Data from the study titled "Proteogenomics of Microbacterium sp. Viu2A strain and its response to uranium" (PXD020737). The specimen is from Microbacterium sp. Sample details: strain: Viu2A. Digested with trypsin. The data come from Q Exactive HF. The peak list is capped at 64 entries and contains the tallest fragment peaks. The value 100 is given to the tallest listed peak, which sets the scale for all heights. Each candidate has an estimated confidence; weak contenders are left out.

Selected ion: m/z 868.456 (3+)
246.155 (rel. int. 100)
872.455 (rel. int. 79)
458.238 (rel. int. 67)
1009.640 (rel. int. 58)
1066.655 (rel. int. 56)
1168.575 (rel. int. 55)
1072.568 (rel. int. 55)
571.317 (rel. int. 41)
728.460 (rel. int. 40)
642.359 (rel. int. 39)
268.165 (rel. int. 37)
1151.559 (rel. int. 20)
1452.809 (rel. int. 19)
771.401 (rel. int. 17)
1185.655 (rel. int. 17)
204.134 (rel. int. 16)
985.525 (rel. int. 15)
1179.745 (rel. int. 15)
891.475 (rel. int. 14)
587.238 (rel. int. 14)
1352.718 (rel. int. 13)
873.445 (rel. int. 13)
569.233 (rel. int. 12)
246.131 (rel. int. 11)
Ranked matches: {"GADAGSQPVSAPLPAVISITEALPDAR": "good"}
PTMs: none
Elemental formula: C113H187N31O39
Bond coverage: 11 of 26
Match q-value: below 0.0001
Precursor neutral mass: 2602.346 Da
Stretches of unproven order: G1-Q7, P8-L13, P14-V16, P24-D25, A26-R27
Annotated peaks: 246.16 [y2+], 458.24 [y4+], 571.32 [y5+], 642.36 [y6+], 771.40 [y7+], 872.46 [y8+], 985.53 [y9+], 1072.57 [y10+], 1185.66 [y11+], 1452.81 [y14+], 587.24 [b7+], 1151.56 [b13+], 569.23 [b7-H2O+], 268.17 [internal PAV]